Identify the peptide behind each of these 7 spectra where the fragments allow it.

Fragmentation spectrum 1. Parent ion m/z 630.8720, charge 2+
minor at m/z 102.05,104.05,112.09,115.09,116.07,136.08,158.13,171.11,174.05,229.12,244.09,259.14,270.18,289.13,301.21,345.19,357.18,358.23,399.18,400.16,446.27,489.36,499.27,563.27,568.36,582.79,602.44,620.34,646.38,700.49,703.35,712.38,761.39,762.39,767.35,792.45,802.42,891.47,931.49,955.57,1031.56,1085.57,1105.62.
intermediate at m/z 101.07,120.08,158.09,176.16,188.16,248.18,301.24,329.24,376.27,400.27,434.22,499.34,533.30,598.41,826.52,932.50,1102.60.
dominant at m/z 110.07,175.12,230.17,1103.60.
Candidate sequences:
1. (+229.16)-VAVVLDQMR via the M+1 peak - 0.98
Annotated peaks: [(101.07, "imm(Q)"), (104.05, "imm(M)"), (112.09, "imm(R-NH3)"), (158.09, "y(1)-NH3"), (175.12, "y(1)"), (230.17, "tag ion"), (270.18, "AVV internal"), (289.13, "y(2)-NH3"), (301.24, "a(1)"), (329.24, "b(1)"), (357.18, "LDQ internal"), (400.27, "b(2)"), (434.22, "y(3)"), (499.34, "b(3)"), (598.41, "b(4)"), (826.52, "b(6)")]

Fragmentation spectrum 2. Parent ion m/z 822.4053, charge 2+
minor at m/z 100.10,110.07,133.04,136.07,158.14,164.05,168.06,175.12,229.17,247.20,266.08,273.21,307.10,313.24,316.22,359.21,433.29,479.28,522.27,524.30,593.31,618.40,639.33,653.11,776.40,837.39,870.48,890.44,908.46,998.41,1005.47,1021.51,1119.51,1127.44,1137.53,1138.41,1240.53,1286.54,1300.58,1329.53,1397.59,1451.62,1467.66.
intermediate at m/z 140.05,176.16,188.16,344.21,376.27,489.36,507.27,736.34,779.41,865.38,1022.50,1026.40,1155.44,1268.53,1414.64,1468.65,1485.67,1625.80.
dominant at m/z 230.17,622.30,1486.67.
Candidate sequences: no reliable match

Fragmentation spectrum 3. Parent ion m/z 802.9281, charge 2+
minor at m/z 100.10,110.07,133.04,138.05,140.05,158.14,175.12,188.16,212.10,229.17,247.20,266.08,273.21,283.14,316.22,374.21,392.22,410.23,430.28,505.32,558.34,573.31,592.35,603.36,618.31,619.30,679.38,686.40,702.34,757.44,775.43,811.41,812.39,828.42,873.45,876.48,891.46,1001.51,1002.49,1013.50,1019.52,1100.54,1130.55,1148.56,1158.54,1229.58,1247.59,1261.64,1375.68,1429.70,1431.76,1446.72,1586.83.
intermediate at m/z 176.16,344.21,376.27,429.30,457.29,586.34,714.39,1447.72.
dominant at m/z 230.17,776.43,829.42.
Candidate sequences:
1. (+229.16)-NIEQDPSSEK(+229.16) - 0.75
Annotated peaks: [(230.17, "tag ion"), (316.22, "a(1)"), (344.21, "b(1)"), (376.27, "y(1)"), (429.30, "a(2)"), (457.29, "b(2)"), (505.32, "y(2)"), (558.34, "a(3)"), (586.34, "b(3)"), (592.35, "y(3)"), (679.38, "y(4)"), (686.40, "a(4)"), (714.39, "b(4)"), (776.43, "y(5)"), (811.41, "b(5)-H2O"), (812.39, "b(5)-NH3"), (829.42, "b(5)"), (873.45, "y(6)-H2O"), (891.46, "y(6)"), (1001.51, "y(7)-H2O"), (1002.49, "y(7)-NH3"), (1013.50, "b(7)"), (1019.52, "y(7)"), (1100.54, "b(8)"), (1130.55, "y(8)-H2O"), (1148.56, "y(8)"), (1229.58, "b(9)"), (1261.64, "y(9)")]

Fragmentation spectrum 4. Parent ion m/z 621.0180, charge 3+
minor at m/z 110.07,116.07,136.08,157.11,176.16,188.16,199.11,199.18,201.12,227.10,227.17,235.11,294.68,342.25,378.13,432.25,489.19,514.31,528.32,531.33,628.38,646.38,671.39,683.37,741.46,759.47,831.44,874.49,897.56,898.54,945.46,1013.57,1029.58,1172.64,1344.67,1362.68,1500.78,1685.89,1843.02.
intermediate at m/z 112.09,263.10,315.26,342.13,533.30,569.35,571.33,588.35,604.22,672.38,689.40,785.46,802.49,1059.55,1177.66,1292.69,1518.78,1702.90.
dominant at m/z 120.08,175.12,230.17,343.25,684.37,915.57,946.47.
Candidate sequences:
1. (+229.16)-LPEDFDLLTGSLRR - 0.99
Annotated peaks: [(112.09, "imm(R-NH3)"), (120.08, "imm(F)"), (157.11, "y(1)-H2O"), (175.12, "y(1)"), (199.11, "PE-CO internal"), (199.18, "LL-CO internal"), (201.12, "SL internal"), (227.10, "PE internal"), (227.17, "LL internal"), (230.17, "tag ion"), (235.11, "DF-CO internal"), (263.10, "DF internal"), (294.68, "y(5)++"), (315.26, "a(1)"), (342.13, "PED internal"), (343.25, "b(1)"), (378.13, "DFD internal"), (489.19, "PEDF internal"), (514.31, "y(4)-NH3"), (531.33, "y(4)"), (569.35, "b(3)"), (571.33, "y(5)-NH3"), (588.35, "y(5)"), (604.22, "PEDFD internal"), (671.39, "y(6)-H2O"), (672.38, "y(6)-NH3"), (684.37, "b(4)"), (689.40, "y(6)"), (785.46, "y(7)-NH3"), (802.49, "y(7)"), (831.44, "b(5)"), (897.56, "y(8)-H2O"), (898.54, "y(8)-NH3"), (915.57, "y(8)"), (946.47, "b(6)"), (1013.57, "y(9)-NH3"), (1059.55, "b(7)"), (1172.64, "b(8)"), (1177.66, "y(10)"), (1292.69, "y(11)"), (1500.78, "y(13)-H2O"), (1518.78, "y(13)")]

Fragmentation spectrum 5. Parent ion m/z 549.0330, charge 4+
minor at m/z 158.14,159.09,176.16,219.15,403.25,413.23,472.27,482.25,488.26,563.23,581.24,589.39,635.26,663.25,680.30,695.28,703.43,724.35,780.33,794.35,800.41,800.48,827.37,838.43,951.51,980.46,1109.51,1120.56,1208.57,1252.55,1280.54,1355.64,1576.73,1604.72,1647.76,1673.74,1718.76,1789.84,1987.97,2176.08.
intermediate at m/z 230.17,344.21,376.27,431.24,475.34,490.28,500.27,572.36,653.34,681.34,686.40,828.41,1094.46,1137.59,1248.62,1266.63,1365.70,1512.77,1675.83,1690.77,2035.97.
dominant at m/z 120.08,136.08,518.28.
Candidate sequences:
1. (+229.16)-NSSYFVEWIPNNVK(+229.16) + a calcium ion in place of two protons (+37.947 Da) (site open) - 0.90
Annotated peaks: [(120.08, "imm(F)"), (136.08, "imm(Y)"), (159.09, "imm(W)"), (230.17, "tag ion"), (344.21, "b(1)"), (376.27, "y(1)"), (403.25, "a(2)"), (413.23, "b(2)-H2O"), (431.24, "b(2)"), (475.34, "y(2)"), (490.28, "a(3)"), (500.27, "b(3)-H2O"), (518.28, "b(3)"), (572.36, "y(3)-NH3"), (589.39, "y(3)"), (653.34, "a(4)"), (681.34, "b(4)"), (686.40, "y(4)-NH3"), (703.43, "y(4)"), (800.41, "a(5)"), (800.48, "y(5)"), (828.41, "b(5)"), (1094.46, "b(7)"), (1248.62, "y(8)-H2O"), (1252.55, "a(8)"), (1266.63, "y(8)"), (1280.54, "b(8)"), (1365.70, "y(9)"), (1512.77, "y(10)"), (1576.73, "a(11)"), (1604.72, "b(11)"), (1675.83, "y(11)"), (1690.77, "a(12)"), (1718.76, "b(12)")]

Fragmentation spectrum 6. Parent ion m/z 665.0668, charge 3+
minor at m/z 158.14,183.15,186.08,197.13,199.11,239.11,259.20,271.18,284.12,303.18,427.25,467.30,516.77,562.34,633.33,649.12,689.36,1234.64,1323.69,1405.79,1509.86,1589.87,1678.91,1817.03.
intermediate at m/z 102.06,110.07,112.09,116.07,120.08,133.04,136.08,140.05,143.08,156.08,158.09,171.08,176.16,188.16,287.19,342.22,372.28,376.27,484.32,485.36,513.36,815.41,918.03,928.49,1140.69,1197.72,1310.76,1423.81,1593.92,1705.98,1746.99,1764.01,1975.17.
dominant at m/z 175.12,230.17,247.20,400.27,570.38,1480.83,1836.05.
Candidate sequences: unassigned

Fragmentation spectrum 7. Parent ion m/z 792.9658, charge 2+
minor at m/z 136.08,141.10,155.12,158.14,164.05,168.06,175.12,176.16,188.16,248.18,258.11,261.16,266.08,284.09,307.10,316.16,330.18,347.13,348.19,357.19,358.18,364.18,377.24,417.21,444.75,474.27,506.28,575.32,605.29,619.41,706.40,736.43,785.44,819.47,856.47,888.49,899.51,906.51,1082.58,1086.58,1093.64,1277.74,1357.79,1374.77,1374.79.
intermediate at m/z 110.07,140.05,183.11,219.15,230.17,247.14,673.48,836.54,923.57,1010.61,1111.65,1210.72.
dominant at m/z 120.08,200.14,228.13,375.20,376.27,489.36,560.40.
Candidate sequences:
1. NIFVTSSYLALK(+229.16) - 0.99
Annotated peaks: [(120.08, "imm(F)"), (136.08, "imm(Y)"), (200.14, "a(2)"), (219.15, "FV-CO internal"), (228.13, "b(2)"), (230.17, "tag ion"), (247.14, "FV internal"), (261.16, "IF internal"), (330.18, "FVT-H2O internal"), (348.19, "FVT internal"), (357.19, "b(3)-H2O"), (358.18, "b(3)-NH3"), (364.18, "SYL internal"), (375.20, "b(3)"), (376.27, "y(1)"), (474.27, "b(4)"), (489.36, "y(2)"), (560.40, "y(3)"), (575.32, "b(5)"), (673.48, "y(4)"), (836.54, "y(5)"), (923.57, "y(6)"), (1010.61, "y(7)"), (1093.64, "y(8)-H2O"), (1111.65, "y(8)"), (1210.72, "y(9)"), (1357.79, "y(10)")]

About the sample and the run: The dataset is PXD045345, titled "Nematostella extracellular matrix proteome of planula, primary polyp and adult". The sample analysed here came from Nematostella vectensis. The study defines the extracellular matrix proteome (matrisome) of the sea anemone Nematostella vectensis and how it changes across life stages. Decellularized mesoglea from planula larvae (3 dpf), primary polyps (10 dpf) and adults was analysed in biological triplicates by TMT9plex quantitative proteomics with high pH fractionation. Protease for the digest: trypsin. The instrument in this experiment was Q Exactive.